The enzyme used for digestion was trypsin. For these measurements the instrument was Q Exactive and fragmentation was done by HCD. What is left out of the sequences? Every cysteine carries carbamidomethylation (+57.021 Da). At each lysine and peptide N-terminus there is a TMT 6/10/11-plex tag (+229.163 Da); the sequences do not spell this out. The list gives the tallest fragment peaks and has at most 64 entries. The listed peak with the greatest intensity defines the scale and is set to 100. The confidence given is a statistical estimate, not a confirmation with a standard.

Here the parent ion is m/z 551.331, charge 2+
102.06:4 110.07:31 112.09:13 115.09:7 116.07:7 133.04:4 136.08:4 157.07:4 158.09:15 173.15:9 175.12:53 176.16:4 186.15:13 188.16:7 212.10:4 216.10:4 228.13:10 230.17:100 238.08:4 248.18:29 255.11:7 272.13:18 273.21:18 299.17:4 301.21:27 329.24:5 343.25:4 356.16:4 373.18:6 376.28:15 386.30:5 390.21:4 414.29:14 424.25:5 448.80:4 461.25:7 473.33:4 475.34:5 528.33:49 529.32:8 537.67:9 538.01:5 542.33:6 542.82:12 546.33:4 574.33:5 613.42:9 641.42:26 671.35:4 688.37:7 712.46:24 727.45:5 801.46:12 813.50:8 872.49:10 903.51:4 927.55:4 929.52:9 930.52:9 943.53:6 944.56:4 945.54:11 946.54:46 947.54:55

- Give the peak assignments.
  imm(R-NH3) at 112.09, y1-NH3 at 158.09, y1 at 175.12, tag ion at 230.17, y2-NH3 at 272.13, a1 at 273.21, internal NLA at 299.17, b1 at 301.21, y3-NH3 at 373.18, a2 at 386.30, y3 at 390.21, b2 at 414.29, y4 at 461.25, b3 at 528.33, p-H2O++ at 542.33, p-NH3++ at 542.82, y5 at 574.33, a4 at 613.42, b4 at 641.42, y6-NH3 at 671.35, y6 at 688.37, b5 at 712.46, y7 at 801.46, b6 at 813.50, b7 at 927.55

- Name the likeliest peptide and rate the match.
  ALNLATNR - firm

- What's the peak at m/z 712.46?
  Identity of m/z 712.46: b5 - the first 5 residues (ALNLA), charge 1+.

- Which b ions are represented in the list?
  b1, b2, b3, b4, b5, b6 and b7.

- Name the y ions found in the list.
  y1, y3, y4, y5, y6 and y7.